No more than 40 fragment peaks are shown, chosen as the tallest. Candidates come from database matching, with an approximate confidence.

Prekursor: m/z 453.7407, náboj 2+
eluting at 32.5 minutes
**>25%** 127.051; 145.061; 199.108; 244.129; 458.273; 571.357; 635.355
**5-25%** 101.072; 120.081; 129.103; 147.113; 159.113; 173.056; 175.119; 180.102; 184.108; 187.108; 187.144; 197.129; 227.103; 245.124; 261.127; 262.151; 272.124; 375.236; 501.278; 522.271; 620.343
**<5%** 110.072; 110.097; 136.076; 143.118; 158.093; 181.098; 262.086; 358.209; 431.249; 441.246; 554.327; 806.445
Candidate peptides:
#1 [+57.0215]-DVLM[+15.9949]ISR (85%)
#2 another sequence or form (15%)
PTMs: carbamidomethylation on the N-terminus and oxidation on M4
Theoretical neutral mass: 905.4641 Da
Bond coverage: 6 of 6
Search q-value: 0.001
Observed mass: 905.467 Da
Order not fixed by the main ion series: none
Fragment assignments:
ion	m/z
a1	145.061
y1-NH3	158.093
b1	173.056
y1	175.119
a2	244.129
y2-NH3	245.124
int(LM[+15.9949])	261.127
y2	262.151
b2	272.124
y3-NH3	358.209
y3	375.236
y4-CH4SO	458.273
y4	522.271
y5-CH4SO	571.357
y5	635.355

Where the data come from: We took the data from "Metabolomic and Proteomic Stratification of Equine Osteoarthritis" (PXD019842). Sample species: Equus caballus. Experimental condition: material: synovial fluid; extract: native (no depletion). Cleavage enzyme: trypsin. The data come from Q Exactive.